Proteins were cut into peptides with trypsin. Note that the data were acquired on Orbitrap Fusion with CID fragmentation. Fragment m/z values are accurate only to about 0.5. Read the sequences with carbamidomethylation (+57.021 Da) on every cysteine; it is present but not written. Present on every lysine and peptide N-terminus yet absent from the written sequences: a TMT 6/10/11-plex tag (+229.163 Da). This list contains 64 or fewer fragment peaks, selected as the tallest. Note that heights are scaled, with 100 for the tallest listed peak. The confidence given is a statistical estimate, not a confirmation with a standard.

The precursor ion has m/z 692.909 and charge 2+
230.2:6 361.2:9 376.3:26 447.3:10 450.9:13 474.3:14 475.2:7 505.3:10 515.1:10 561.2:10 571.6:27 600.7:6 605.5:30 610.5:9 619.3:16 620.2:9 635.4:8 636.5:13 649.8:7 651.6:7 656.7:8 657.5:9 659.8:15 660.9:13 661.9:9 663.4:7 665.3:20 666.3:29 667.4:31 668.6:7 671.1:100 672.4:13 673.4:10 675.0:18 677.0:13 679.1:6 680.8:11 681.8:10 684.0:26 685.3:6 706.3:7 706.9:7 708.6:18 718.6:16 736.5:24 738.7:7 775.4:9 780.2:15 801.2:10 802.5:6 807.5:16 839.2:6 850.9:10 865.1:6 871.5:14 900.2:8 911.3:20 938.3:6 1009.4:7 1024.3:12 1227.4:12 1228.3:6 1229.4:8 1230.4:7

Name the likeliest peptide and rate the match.
MIMLGYAK
Assignment confidence: 0.99

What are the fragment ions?
361.2 (b(1)), 376.3 (y(1)), 447.3 (y(2)), 474.3 (b(2)), 605.5 (b(3)), 610.5 (y(3)), 667.4 (y(4)), 668.6 (y(4) isotope), 684.0 (precursor-H2O 2+), 718.6 (b(4)), 775.4 (b(5)), 780.2 (y(5)), 911.3 (y(6)), 938.3 (b(6)), 1009.4 (b(7)), 1024.3 (y(7))

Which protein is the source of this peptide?
A disintegrin and metalloproteinase with thrombospondin motifs 3 (ADAMTS3, O15072), residues 308 to 315.

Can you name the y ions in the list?
y1, y2, y3, y4, y5, y6 and y7.

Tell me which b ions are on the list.
b1, b2, b3, b4, b5, b6 and b7.

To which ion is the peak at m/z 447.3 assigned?
The signal at m/z 447.3 is annotated y(2): the last 2 residues (AK), charge 1+.